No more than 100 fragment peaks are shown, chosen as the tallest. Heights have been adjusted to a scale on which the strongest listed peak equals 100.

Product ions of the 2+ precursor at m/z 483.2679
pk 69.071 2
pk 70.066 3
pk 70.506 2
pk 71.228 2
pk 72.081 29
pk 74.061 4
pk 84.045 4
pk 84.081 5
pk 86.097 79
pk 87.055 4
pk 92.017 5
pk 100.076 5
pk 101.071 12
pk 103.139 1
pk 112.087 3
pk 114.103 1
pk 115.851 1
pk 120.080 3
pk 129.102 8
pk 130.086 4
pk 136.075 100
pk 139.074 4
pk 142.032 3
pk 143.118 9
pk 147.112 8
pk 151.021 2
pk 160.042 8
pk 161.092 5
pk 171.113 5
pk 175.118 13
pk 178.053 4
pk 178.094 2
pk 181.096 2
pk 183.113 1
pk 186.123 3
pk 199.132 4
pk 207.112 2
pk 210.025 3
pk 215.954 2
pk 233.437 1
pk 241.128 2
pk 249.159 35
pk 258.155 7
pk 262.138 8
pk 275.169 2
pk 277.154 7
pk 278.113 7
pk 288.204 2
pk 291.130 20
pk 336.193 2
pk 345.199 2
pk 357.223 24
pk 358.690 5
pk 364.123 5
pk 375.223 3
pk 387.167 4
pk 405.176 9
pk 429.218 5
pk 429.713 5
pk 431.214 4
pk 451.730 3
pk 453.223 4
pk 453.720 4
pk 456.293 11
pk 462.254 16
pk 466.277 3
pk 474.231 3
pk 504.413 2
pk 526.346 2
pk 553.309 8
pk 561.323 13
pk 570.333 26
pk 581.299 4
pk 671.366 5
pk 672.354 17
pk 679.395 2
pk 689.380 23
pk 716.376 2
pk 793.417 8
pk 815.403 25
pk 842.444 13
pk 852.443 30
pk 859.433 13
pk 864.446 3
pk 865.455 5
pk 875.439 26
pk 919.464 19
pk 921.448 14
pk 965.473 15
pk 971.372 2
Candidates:
#1 IYQVSLDK (0.99)
Mods: none
Elemental formula: C44H72N10O14
Calculated monoisotopic mass: 964.5229 Da
Intensity explained: 49%
Bonds covered: 7 of 7
Neutral mass: 964.521 Da
Marked peaks: Imm-V = 72.081, Imm-Q-NH3 = 84.045, Imm-K-NH3 = 84.081, Imm-L/I = 86.097, Imm-Q = 101.071, y1-H2O = 129.102, y1-NH3 = 130.086, Imm-Y = 136.075, y1 = 147.112, a2 = 249.159, y2 = 262.138, b2 = 277.154, y3 = 375.223, y4 = 462.254, y5 = 561.323, y6-H2O = 671.366, y6-NH3 = 672.354, y6 = 689.380, y7 = 852.443

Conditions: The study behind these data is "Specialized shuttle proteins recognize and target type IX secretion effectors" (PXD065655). Sample: Flavobacterium johnsoniae. Experimental condition: strain: CJ1827 (streptomycin-resistant derivative of ATCC 17061); material: cell lysate; medium: Casitone Yeast Extract (CYE); extract: anti-GFP co-immunoprecipitation after DSSO cross-linking. The proteins had been digested by trypsin. The mass spectrometer was Q Exactive Plus. Charge deconvolution was applied to those fragments whose charge was readable.